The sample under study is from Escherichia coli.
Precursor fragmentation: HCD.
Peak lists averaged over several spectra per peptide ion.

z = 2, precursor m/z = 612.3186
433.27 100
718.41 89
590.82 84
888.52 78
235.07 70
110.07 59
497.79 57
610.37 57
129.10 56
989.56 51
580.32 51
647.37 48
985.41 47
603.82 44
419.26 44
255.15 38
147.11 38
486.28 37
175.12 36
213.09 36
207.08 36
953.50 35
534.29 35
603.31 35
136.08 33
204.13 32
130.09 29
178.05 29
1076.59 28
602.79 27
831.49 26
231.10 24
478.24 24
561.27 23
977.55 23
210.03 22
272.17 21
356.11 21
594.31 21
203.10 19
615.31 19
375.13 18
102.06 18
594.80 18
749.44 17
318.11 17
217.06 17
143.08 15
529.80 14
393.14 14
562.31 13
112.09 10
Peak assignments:
m/z 147.11: y1 +K
m/z 204.13: y2 +G
m/z 419.26: y4 +SK
m/z 534.29: y5 +D
m/z 647.37: y6 +L
m/z 718.41: y7 +A
m/z 831.49: y8 +L
m/z 888.52: y9 +G
m/z 989.56: y10 +T
m/z 1076.59: y11 +S
m/z 235.07: b2 +M[Oxidation]S
m/z 393.14: b4 +TG
m/z 129.10: y1-H2O
m/z 130.09: y1-NH3
m/z 486.28: y10-H2O++
m/z 529.80: y11-H2O++
m/z 217.06: b2-H2O
m/z 318.11: b3-H2O
m/z 375.13: b4-H2O
m/z 207.08: a2
m/z 580.32: precursor-CH4SO++
m/z 603.31: precursor-H2O++
Match: M[Oxidation]STGLALDSKGK
Probability correct: 0.99
Alternative assignments: none
Modifications: oxidation on M1
Molecular formula: C50H90N14O19S
Calculated mass: 1222.6227 Da
Intensity explained: 47%